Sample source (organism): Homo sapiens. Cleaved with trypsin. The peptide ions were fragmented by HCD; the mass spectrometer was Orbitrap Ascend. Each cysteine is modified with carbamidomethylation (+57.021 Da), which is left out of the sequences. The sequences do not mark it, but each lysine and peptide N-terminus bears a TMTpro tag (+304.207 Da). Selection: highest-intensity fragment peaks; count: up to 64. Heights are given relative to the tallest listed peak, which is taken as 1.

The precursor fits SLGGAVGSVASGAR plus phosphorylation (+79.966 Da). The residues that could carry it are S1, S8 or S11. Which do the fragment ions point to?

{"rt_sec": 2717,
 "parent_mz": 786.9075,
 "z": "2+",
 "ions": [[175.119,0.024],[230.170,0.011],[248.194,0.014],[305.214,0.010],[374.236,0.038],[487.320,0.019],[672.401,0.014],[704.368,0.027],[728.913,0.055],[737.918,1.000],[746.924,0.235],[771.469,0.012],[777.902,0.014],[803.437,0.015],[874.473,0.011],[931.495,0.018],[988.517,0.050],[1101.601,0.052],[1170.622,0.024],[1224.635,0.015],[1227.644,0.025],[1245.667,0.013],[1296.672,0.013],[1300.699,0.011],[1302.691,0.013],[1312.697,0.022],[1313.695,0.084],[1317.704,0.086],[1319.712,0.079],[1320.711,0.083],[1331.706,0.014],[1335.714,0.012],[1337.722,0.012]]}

The modification lies on S1, hence S[+79.9663]LGGAVGSVASGAR. The modification must be on S1, not on S8, to fit y8 at 704.368, y12 at 988.517 and y13 at 1101.601. Ion(s) y8 at 704.368, y12 at 988.517 and y13 at 1101.601: match for S1, no match for S11.

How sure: firm, 99%
What each peak is:
* 175.119 = y1
* 305.214 = tag ion
* 487.320 = b2-98
* 672.401 = b5-98
* 704.368 = y8
* 737.918 = precursor-98^2+
* 771.469 = b6-98
* 777.902 = precursor-18^2+
* 803.437 = y9
* 874.473 = y10
* 931.495 = y11
* 988.517 = y12
* 1101.601 = y13